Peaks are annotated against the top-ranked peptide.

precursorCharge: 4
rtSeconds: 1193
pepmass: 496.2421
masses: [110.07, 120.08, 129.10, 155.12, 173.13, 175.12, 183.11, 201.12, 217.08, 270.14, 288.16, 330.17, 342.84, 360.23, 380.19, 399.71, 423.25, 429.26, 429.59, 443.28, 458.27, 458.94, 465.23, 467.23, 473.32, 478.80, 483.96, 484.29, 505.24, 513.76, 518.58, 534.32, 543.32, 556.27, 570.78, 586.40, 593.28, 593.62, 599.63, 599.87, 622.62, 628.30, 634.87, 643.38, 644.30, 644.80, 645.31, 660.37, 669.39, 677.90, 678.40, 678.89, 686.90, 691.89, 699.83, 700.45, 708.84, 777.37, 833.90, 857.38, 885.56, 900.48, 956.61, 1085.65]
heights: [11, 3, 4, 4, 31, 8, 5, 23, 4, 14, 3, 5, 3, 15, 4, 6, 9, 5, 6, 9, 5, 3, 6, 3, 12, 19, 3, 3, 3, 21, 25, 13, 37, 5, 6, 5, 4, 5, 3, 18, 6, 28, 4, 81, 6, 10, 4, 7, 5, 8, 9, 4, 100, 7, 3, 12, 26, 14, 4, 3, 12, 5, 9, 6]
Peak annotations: 175.12 -> y1, 399.71 -> y7^2, 465.23 -> y8^2, 513.76 -> y9^2, 342.84 -> y9^3, 570.78 -> y10^2, 708.84 -> y12^2, 777.37 -> y13^2, 518.58 -> y13^3, 833.90 -> y14^2, 556.27 -> y14^3, 505.24 -> y9-NH3^2, 699.83 -> y12-H2O^2, 288.16 -> a3, 330.17 -> SEL internal, 380.19 -> ELH internal, 467.23 -> SELH internal, 110.07 -> imm(H), 120.08 -> imm(F)
Proposed sequence: VSELHEFNPMLGHRGCR
Probability correct: 0.99
Competing matches: none
Modified residues: none; Molecular formula: C84H132N28O24S2; Theoretical neutral mass: 1980.9411 Da; Precursor error: -0.9 ppm; Intensity explained: 21%; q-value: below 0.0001; Protein: Pyruvate, phosphate dikinase (Amuc_1974, B2UNS1); Position in protein: 692-708; Order not fixed by the main ion series: V1-E3, E6-F7, L11-C16

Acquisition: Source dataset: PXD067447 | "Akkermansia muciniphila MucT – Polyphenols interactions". The sample material stems from Akkermansia muciniphila ATCC BAA-835. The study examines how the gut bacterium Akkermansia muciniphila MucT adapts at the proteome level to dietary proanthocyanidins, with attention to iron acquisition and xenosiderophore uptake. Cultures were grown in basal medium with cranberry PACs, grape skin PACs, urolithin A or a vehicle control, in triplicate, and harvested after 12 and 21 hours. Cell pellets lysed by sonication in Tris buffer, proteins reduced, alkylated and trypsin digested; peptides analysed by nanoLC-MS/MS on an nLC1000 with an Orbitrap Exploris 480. Conditions of this sample: strain: MucT (ATCC BAA-835); material: cells; medium: basal medium; treatment: vehicle control; time: 21 h. enzyme=trypsin. Fragment spectra were generated by HCD and measured on Orbitrap Exploris 480.